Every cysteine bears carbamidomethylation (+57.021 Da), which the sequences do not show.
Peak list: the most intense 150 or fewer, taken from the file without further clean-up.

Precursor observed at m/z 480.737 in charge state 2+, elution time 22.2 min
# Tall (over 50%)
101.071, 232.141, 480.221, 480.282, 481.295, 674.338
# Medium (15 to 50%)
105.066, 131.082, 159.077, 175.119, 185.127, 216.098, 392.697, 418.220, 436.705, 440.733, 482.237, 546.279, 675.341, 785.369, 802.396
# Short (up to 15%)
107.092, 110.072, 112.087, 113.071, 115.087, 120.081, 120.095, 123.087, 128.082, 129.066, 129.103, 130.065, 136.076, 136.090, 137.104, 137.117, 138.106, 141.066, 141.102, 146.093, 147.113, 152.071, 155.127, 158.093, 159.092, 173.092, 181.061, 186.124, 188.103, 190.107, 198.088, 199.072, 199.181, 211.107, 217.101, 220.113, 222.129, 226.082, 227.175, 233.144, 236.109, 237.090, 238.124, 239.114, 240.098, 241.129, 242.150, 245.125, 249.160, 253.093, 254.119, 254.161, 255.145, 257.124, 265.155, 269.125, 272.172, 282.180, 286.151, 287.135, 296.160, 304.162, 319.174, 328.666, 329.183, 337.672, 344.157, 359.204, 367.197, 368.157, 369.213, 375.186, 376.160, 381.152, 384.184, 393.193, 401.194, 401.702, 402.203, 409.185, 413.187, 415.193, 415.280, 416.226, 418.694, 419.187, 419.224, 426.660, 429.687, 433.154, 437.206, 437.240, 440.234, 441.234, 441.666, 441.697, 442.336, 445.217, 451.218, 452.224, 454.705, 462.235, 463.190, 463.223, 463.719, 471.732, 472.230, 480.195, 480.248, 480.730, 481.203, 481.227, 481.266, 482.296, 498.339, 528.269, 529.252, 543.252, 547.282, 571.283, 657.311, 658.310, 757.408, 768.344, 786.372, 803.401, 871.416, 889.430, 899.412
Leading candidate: ASQQQWGR
Estimated probability: 0.99
Formula: C40H61N15O13; Calculated mass: 959.4573 Da; Bonds covered: 7 of 7; From protein: Serine/threonine-protein kinase 33 (STK33, Q9BYT3); Residues: 86-93; Measured neutral mass: 959.459 Da
Explained peaks: 175.119 y1, 232.141 y2, 418.220 y3, 546.279 y4, 674.338 y5, 337.672 y5^2+, 802.396 y6, 401.702 y6^2+, 889.430 y7, 445.217 y7^2+, 159.077 b2, 287.135 b3, 415.193 b4, 543.252 b5, 158.093 y1-NH3, 401.194 y3-NH3, 528.269 y4-H2O, 529.252 y4-NH3, 657.311 y5-NH3, 785.369 y6-NH3, 393.193 y6-NH3^2+, 871.416 y7-H2O, 436.705 y7-NH3^2+, 141.066 b2-H2O, 269.125 b3-H2O, 768.344 b7-H2O, 131.082 a2, 471.732 p-H2O^2+, 188.103 internal-SQ-CO, 198.088 internal-SQ-H2O, 216.098 internal-SQ, 257.124 internal-QQ, 344.157 internal-SQQ, 101.071 imm(Q), 112.087 imm(R-NH3), 159.092 imm(W), 217.101 internal-SQ 13C, 233.144 y2 13C, 402.203 y6^2+ 13C, 419.224 y3 13C, 437.206 y7-NH3^2+ 13C, 472.230 p-H2O^2+ 13C, 547.282 y4 13C, 658.310 y5-NH3 13C, 675.341 y5 13C, 786.372 y6-NH3 13C, 803.401 y6 13C

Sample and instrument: The sample originates from Homo sapiens. Sample details: material: cells; strain: 143B.TK- and its rho0 derivative (mixed); method: SILAC labelling, Q Exactive; silac mix: rho0 cells versus parental 143B.TK- cells. Cleaved with trypsin. Fragmentation by HCD.